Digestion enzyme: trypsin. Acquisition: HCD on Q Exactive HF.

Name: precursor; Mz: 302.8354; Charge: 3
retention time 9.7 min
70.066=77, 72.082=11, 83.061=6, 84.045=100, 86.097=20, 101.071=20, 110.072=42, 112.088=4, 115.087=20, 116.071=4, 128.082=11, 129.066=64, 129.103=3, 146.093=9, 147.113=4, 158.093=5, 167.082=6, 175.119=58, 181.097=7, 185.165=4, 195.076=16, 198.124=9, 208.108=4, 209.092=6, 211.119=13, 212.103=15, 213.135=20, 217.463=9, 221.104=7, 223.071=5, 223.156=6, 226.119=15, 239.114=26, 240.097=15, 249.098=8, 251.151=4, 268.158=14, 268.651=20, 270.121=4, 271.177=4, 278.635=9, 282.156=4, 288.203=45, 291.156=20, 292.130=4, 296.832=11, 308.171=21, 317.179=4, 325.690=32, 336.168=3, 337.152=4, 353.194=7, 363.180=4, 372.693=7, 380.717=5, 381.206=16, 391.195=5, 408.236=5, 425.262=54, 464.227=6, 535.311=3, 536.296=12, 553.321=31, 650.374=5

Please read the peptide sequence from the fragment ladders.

The precursor, m/z 302.8354 with charge state 3+, has neutral mass 905.484 Da.

The y ladder begins at 19.018 (water plus a proton) and is read from the C-terminus:
y1 175.119: +156.101 = R
y2 288.203: +113.084 = L/I
y3 425.262: +137.059 = H
y4 553.321: +128.059 = Q
y5 650.374: +97.053 = P
Interval from the last y ion to the full peptide (MH+): 256.12 = a mass that would fit Q + Q

Result: (256.12 Da)PQHLR, incomplete where a mass is shown. Leu and Ile weigh the same, so both are written L.

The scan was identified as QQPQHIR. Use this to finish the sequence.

QQ weighs 256.117, for the gap of 256.12.
Whole peptide: calculated 905.483 Da, measured 905.484.

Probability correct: 99%
Peak identities: 175.12 y1, 288.20 y2, 425.26 y3, 213.14 y3++, 553.32 y4, 650.37 y5, 325.69 y5++, 217.46 y5+++, 158.09 y1-NH3, 271.18 y2-NH3, 408.24 y3-NH3, 535.31 y4-H2O, 536.30 y4-NH3, 268.65 y4-NH3++, 317.18 y5-NH3++, 381.21 y6-NH3++, 239.11 b2-H2O, 240.10 b2-NH3, 336.17 b3-H2O, 337.15 b3-NH3, 464.23 b4-H2O, 101.07 a1, 296.83 precursor-H2O+++, 198.12 QP-CO internal, 223.16 HI-CO internal, 226.12 QP internal, 251.15 HI internal, 363.18 PQH internal, 70.07 imm P, 84.05 imm Q-NH3, 86.10 imm L/I, 110.07 imm H, 112.09 imm R-NH3